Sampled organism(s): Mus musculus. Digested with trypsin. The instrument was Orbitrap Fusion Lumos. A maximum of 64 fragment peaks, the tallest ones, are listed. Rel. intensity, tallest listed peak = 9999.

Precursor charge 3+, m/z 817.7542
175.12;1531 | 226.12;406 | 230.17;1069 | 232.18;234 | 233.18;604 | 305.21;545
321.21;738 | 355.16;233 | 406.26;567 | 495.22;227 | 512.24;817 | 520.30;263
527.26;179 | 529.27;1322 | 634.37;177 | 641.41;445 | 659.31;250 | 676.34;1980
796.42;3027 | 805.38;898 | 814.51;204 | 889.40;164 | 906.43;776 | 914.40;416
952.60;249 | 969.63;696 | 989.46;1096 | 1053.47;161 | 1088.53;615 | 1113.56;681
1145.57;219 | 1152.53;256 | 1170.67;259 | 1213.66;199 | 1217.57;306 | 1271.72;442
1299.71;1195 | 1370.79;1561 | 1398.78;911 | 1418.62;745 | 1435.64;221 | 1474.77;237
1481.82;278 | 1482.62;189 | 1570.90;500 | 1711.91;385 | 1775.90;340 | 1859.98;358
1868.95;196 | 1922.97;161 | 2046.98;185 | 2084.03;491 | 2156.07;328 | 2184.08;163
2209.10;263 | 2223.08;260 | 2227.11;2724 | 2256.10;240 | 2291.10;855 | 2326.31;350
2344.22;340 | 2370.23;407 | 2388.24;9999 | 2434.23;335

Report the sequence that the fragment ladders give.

The precursor at m/z 817.7542 with charge 3+ has a neutral mass of 2450.241 Da.

y ladder (C-terminus first), start = water + proton (19.018):
y1 175.12: +156.10 = R
y 529.27: +354.15 = residues not identified by this step
y 676.34: +147.07 = F
y 805.38: +129.04 = E
y 906.43: +101.05 = T
y 1053.47: +147.04 = M(+15.99)
y 1152.53: +99.06 = V
Last y -> MH+ (whole peptide): 1298.72 = residues not identified by this step

Reading the b ions from the N-terminus, with a proton (1.007) as the start:
b1 406.26: +405.25 = T with the terminal +304.21
b2 520.30: +114.04 = N
b3 952.60: +432.30 = K(+304.21)
b 1170.67: +218.07 = possibly A + M(+15.99), or M + S (order not shown)
b 1299.71: +129.04 = E
b 1398.78: +99.07 = V
b 1775.90: +377.12 = residues not identified by this step
b 1922.97: +147.07 = F

Combined: [TMTpro]-TNK[TMTpro]<218.07>EVM[Oxidation]TEF<354.15>R. These steps give only the mass of each gap.

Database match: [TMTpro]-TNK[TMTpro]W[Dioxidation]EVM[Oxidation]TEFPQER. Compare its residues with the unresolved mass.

The gap of 218.07 is W[Dioxidation], calculated 218.069.
The gap of 354.15 is PQE, calculated 354.154.
Whole peptide: calculated 2450.240 Da, measured 2450.241.

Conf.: 90%
Matched peaks: {"prec-CH4SO+++": 796.42, "y5": 676.34, "a6": 1370.79, "y1": 175.12, "y4": 529.27, "b5": 1299.71, "y8-CH4SO": 989.46, "b6": 1398.78, "y6": 805.38, "y4-NH3": 512.24, "y7": 906.43, "y9-CH4SO": 1088.53, "b1": 406.26, "cleaved tag": 305.21, "a5": 1271.72, "b9-CH4SO": 1711.91, "b9": 1775.90, "y10-CH4SO": 1217.57, "b7-CH4SO": 1481.82, "b2": 520.30, "b4": 1170.67, "y9": 1152.53, "y5-NH3": 659.31, "b3": 952.60, "PQE internal": 355.16, "y11-CH4SO": 1435.64, "y11-NH3": 1482.62, "y7-NH3": 889.40, "y8": 1053.47, "b10": 1922.97}